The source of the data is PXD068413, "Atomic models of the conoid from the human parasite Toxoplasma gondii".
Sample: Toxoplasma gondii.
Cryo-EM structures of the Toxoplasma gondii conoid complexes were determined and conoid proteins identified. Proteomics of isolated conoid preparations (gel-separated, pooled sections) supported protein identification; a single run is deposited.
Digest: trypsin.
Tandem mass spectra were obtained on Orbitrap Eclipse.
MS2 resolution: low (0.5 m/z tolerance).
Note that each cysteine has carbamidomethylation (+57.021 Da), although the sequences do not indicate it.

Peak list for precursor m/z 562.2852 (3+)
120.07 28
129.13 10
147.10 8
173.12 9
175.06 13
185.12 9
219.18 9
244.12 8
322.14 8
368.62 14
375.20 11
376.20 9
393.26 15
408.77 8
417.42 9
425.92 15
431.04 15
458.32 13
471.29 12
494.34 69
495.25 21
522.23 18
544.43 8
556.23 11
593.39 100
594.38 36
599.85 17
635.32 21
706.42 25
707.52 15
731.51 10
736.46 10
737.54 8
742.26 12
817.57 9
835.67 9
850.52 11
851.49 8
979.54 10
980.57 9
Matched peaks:
175.06 → y1 +R
322.14 → y2 +F
393.26 → y3 +A
494.34 → y4 +T
593.39 → y5 +V
706.42 → y6 +I
375.20 → b3 +M[Oxidation]VQ
522.23 → b4 +M[Oxidation]
635.32 → b5 +L
736.46 → b6 +T
979.54 → b8 +DQ
408.77 → y7-18^2
219.18 → a2
120.07 → imm. F
495.25 → y4 isotope
594.38 → y5 isotope
707.52 → y6 isotope
Possible identities: {"M[Oxidation]VQM[Oxidation]LTDQIVTAFR": "99%"}
Elemental formula: C72H121N19O23S2
Precursor error: +0.8 ppm
Matched intensity: 63%
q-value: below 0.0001
Source protein: Uncharacterized protein (TGME49_234270, S8GEH3)
Species: Toxoplasma gondii